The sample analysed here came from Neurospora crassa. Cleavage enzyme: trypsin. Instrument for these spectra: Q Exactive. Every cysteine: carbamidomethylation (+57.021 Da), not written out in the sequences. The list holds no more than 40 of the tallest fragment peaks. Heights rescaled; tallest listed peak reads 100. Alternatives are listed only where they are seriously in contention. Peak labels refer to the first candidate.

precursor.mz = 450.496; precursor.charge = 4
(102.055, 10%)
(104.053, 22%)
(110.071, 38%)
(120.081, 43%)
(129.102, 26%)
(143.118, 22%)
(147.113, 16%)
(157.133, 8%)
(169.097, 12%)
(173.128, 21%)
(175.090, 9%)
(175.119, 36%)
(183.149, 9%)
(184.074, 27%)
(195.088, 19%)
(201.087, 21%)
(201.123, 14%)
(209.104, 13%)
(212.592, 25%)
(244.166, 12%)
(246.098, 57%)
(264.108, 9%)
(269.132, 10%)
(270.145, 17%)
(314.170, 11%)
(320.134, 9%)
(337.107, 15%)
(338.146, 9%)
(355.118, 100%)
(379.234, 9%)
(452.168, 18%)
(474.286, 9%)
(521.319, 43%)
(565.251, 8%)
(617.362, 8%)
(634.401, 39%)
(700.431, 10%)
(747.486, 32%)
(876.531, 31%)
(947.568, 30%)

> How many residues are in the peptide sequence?
Its length is 16 residues.

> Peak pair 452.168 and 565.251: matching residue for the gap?
With a residue mass of 113.084, leucine or isoleucine (L/I) matches the gap of 113.083.

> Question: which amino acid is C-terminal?
Arginine, written R.

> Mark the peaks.
175.119 y1, 521.319 y4, 634.401 y5, 747.486 y6, 876.531 y7, 947.568 y8, 474.286 y8^2, 195.088 b2, 355.118 b3, 452.168 b4, 565.251 b5, 337.107 b3-H2O, 173.128 int(LS-CO), 201.087 int(AE), 201.123 int(LS), 314.170 int(LAE), 102.055 immonium E, 110.071 immonium H, 120.081 immonium F

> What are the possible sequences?
HGCPLSSLAELLAFKR (99%)

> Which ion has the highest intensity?
m/z 355.118 is due to b3, that is, the first 3 residues (HGC), charge 1+.

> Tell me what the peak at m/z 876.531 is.
The peak at m/z 876.531 is assigned to y7, which represents the last 7 residues (ELLAFKR), charge 1+.

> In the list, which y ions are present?
y1, y4, y5, y6, y7 and y8.

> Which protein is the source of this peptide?
non-specific serine/threonine protein kinase (vel, Q7RYQ4), residues 815 to 830.